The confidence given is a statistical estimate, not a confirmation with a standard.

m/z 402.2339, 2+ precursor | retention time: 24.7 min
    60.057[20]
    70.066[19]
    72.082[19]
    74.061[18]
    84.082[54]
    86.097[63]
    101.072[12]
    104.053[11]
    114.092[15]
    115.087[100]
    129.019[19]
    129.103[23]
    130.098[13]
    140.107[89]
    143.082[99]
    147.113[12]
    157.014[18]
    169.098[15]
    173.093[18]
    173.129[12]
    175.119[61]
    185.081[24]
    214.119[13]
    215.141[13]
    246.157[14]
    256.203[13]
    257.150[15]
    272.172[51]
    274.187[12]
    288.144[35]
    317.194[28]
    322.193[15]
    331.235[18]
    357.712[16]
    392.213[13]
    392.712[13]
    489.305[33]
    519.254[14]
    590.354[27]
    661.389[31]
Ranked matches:
- AAATSAK(prop)K (90%)
Molecular formula: C34H62N10O12
Monoisotopic mass: 802.4549 Da
Explained intensity: 41%
Cleavages seen: 5 of 7
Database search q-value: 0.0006
Source protein: Nucleolin (NCL, P19338)
Protein's organism: Homo sapiens
Neutral mass: 802.453 Da
Assigned peaks: 115.087 is a2 | 143.082 is b2 | 84.082 is Imm-K-NH3 | 489.305 is y4 | 661.389 is y6 | 590.354 is y5 | 129.103 is y1-H2O | 331.235 is y2 | 74.061 is Imm-T | 357.712 is y7-H2O²⁺ | 322.193 is y6-H2O²⁺ | 214.119 is b3 | 147.113 is y1

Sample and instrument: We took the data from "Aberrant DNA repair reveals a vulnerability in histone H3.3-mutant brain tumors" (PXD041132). The sample originates from Homo sapiens. Sample details: strain: U2OS; material: cells (histone gel bands from total extract). enzyme=trypsin. Acquisition: HCD on Q Exactive HF.